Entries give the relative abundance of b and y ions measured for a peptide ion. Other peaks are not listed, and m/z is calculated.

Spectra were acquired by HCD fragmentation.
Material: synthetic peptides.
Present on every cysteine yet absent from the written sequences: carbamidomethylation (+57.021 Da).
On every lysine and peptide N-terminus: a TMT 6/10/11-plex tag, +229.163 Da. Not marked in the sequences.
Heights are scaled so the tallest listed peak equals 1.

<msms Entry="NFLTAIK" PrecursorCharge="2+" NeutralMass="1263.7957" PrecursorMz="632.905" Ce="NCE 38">
<mz>344.2131 376.2757 489.3598 491.2816 560.3969 604.3656 661.4446 705.4133 774.5287 776.4504 889.5345 921.5970</mz>
<intensity>0.910 1.000 0.430 0.820 0.530 0.650 0.780 0.500 0.410 0.550 0.310 0.270</intensity>
<label>"b1" "y1" "y2" "b2" "y3" "b3" "y4" "b4" "y5" "b5" "b6" "y6"</label>
</msms>

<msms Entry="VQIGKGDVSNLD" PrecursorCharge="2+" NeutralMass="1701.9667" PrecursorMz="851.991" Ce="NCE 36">
<mz>247.1288 329.2386 457.2972 521.3447 570.3813 578.8582 627.4027 628.3923 671.9084 728.9298 785.4719 984.6606 1076.5785 1133.6000 1156.7090 1246.6841 1255.7775 1374.7427 1456.8524</mz>
<intensity>0.020 0.310 0.280 0.040 0.110 1.000 0.040 0.140 0.150 0.560 0.150 0.010 0.020 0.090 0.030 0.040 0.010 0.050 0.010</intensity>
<label>"y2" "b1" "b2" "b6^2" "b3" "b7^2" "b4" "b8^2" "b9^2" "b10^2" "b11^2" "b5" "y8" "y9" "b7" "y10" "b8" "y11" "b10"</label>
</msms>

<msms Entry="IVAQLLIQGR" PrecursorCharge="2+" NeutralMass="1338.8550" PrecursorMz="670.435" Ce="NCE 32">
<mz>175.1190 232.1404 343.2543 360.1990 442.3227 473.2831 513.3598 586.3671 641.4184 699.4512 754.5024 827.5098 867.5865 898.5469 980.6706 997.6153 1108.7291 1165.7506</mz>
<intensity>0.180 0.060 0.780 0.110 0.370 0.080 0.180 0.120 0.300 0.140 0.460 0.160 0.510 0.530 0.290 1.000 0.070 0.070</intensity>
<label>"y1" "y2" "b1" "y3" "b2" "y4" "b3" "y5" "b4" "y6" "b5" "y7" "b6" "y8" "b7" "y9" "b8" "b9"</label>
</msms>

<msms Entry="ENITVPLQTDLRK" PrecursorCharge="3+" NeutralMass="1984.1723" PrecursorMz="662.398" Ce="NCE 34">
<mz>266.6920 323.2341 359.2128 376.2757 380.7476 431.2714 473.2557 495.3007 532.3768 551.8427 586.3398 600.3691 645.4609 649.9033 687.3875 700.4271 756.9692 760.4879 786.4559 805.4592 813.9907 861.5355 883.5087 989.5941 996.5927 1102.6782 1124.6512 1199.7310 1298.7993 1340.7260 1399.8470 1453.8099</mz>
<intensity>0.030 1.000 0.230 0.300 0.030 0.020 0.400 0.020 0.020 0.010 0.300 0.260 0.210 0.050 0.570 0.070 0.030 0.030 0.440 0.030 0.050 0.040 0.020 0.040 0.040 0.030 0.010 0.420 0.050 0.050 0.070 0.010</intensity>
<label>"y2^2" "y3^2" "b1" "y1" "y4^2" "y5^2" "b2" "y6^2" "y2" "y7^2" "b3" "y8^2" "y3" "y9^2" "b4" "y10^2" "y11^2" "y4" "b5" "b12^2" "y12^2" "y5" "b6" "y6" "b7" "y7" "b8" "y8" "y9" "b10" "y10" "b11"</label>
</msms>

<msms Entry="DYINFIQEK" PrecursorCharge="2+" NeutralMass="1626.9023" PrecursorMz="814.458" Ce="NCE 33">
<mz>345.1971 376.2757 505.3183 508.2605 621.3445 633.3769 735.3875 746.4610 882.4559 893.5294 995.5400 1007.5723 1120.6564 1123.5985 1252.6411 1283.7197</mz>
<intensity>1.000 0.790 0.440 0.800 0.560 0.650 0.560 0.390 0.470 0.240 0.260 0.360 0.140 0.140 0.100 0.110</intensity>
<label>"b1" "y1" "y2" "b2" "b3" "y3" "b4" "y4" "b5" "y5" "b6" "y6" "y7" "b7" "b8" "y8"</label>
</msms>

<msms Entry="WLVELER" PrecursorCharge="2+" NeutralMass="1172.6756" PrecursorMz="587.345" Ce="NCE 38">
<mz>175.1190 304.1616 416.2495 417.2456 529.3336 546.2882 628.4020 645.3566 757.4446 758.4407 870.5287 999.5712</mz>
<intensity>1.000 0.040 0.230 0.250 0.190 0.030 0.140 0.050 0.260 0.180 0.080 0.050</intensity>
<label>"y1" "y2" "b1" "y3" "b2" "y4" "b3" "y5" "b4" "y6" "b5" "b6"</label>
</msms>

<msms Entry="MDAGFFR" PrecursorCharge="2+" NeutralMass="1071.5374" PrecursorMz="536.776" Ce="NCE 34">
<mz>175.1190 322.1874 361.2107 476.2376 526.2772 547.2748 597.3143 604.2962 712.3413 751.3646 898.4330</mz>
<intensity>0.540 0.040 0.100 0.700 0.050 0.100 1.000 0.520 0.180 0.740 0.220</intensity>
<label>"y1" "y2" "b1" "b2" "y4" "b3" "y5" "b4" "y6" "b5" "b6"</label>
</msms>

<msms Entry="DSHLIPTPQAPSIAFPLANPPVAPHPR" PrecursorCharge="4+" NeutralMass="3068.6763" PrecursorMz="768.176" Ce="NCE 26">
<mz>272.1717 285.1477 341.6897 387.2245 398.2318 435.7509 492.7723 497.2820 506.2834 528.2909 569.2881 577.3205 609.8376 633.3593 645.3562 682.3721 693.0496 706.8935 737.3986 742.4120 759.0831 773.4417 793.9406 795.4562 829.4592 870.4944 890.9965 902.9934 926.5151 984.5374 993.5566 1008.0618 1039.0707 1043.5803 1055.5745 1100.6018 1138.1210 1265.7113 1289.7051</mz>
<intensity>0.059 0.118 0.412 0.059 0.353 1.000 0.118 0.118 0.118 0.059 0.118 0.059 0.118 0.294 0.412 0.294 0.177 0.059 0.118 0.059 0.118 0.471 0.177 0.941 0.941 1.000 0.177 0.941 0.118 0.412 0.177 0.118 0.294 0.118 0.177 0.235 0.353 0.177 0.118</intensity>
<label>"y2" "b3^2" "b4^2" "y7^2" "b5^2" "y8^2" "y9^2" "b7^2" "y4" "y10^2" "b3" "y5" "b9^2" "y12^2" "b10^2" "b4" "y20^3" "y13^2" "b12^2" "y14^2" "y22^3" "y7" "b13^2" "b5" "b14^2" "y8" "y17^2" "b15^2" "y18^2" "y9" "b7" "b17^2" "y20^2" "b18^2" "y10" "b19^2" "y22^2" "y12" "b10"</label>
</msms>

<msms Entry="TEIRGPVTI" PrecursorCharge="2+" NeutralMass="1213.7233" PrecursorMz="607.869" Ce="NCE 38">
<mz>132.1019 233.1496 331.2179 332.2180 365.2265 393.7372 429.2708 442.2636 442.7636 460.2605 486.2922 491.7978 542.3217 573.3445 642.3933 729.4457 755.4774 786.4671 883.5199 884.5200 982.5883 1083.6360</mz>
<intensity>0.185 0.963 0.284 0.037 0.815 0.333 0.086 0.161 0.049 1.000 0.074 0.444 0.605 0.395 0.222 0.123 0.593 0.025 0.025 0.185 0.037 0.012</intensity>
<label>"y1" "y2" "b1" "y3" "b4^2" "b5^2" "y4" "b6^2" "y8^2" "b2" "y5" "b7^2" "b8^2" "b3" "y6" "b4" "y7" "b5" "b6" "y8" "b7" "b8"</label>
</msms>

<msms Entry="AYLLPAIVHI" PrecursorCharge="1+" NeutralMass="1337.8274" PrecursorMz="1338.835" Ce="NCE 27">
<mz>269.1608 368.2292 577.3547 649.4032 690.4388 762.4872 858.5287 971.6127 1038.6346 1070.6812 1207.7400</mz>
<intensity>0.140 0.100 0.260 0.540 1.000 0.130 0.310 0.660 0.100 0.810 0.290</intensity>
<label>"y2" "y3" "b3" "y6" "b4" "y7" "b6" "b7" "y9" "b8" "b9"</label>
</msms>

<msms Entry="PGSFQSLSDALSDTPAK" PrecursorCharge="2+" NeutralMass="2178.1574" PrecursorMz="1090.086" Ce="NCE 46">
<mz>327.2230 376.2757 384.2444 447.3128 471.2765 544.3656 618.3448 645.4133 746.4034 760.4402 833.4355 847.4723 946.5195 960.5563 1033.5516 1148.5785 1219.6156 1534.7587</mz>
<intensity>0.050 1.000 0.400 0.150 0.870 0.970 0.530 0.370 0.670 0.050 0.600 0.050 0.160 0.050 0.090 0.580 0.080 0.050</intensity>
<label>"b1" "y1" "b2" "y2" "b3" "y3" "b4" "y4" "b5" "y5" "b6" "y6" "b7" "y7" "b8" "b9" "b10" "b13"</label>
</msms>